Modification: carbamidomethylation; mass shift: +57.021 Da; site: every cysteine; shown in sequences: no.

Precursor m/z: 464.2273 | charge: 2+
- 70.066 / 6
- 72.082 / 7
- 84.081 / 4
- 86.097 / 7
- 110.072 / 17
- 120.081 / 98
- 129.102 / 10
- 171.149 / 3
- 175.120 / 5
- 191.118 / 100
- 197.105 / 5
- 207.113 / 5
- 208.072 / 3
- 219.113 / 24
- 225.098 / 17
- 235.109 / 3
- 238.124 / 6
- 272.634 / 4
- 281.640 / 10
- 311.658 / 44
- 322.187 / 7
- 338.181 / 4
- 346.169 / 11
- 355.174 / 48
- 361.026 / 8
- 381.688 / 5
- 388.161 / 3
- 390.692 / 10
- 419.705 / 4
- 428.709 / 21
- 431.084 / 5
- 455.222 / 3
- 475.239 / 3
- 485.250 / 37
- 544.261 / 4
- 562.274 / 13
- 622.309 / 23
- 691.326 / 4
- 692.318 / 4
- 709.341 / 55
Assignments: 191.118 is a_2, 120.081 is imm. F, 709.341 is y_5, 355.174 is y_5²⁺, 311.658 is y_4²⁺, 485.250 is y_3, 219.113 is b_2, 622.309 is y_4, 428.709 is y_6²⁺, 225.098 is internal SH, 110.072 is imm. H, 346.169 is y_5-H2O²⁺, 322.187 is y_2, 197.105 is internal SH-CO, 207.113 is internal FS-CO, 381.688 is b_6²⁺, 692.318 is y_5-NH3, 419.705 is y_6-H2O²⁺, 691.326 is y_5-H2O, 544.261 is internal SHYR, 235.109 is internal FS, 455.222 is p-H2O²⁺, 388.161 is internal SHY
Potential peptides: {"AFSHYRF": "99%"}
Monoisotopic mass: 926.4399 Da
Precursor error: +0.2 ppm
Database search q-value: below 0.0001
Observed mass: 926.440 Da

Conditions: Enzymatic digestion was performed using trypsin. The mass spectrometer used was Q Exactive HF-X, with HCD as the fragmentation method.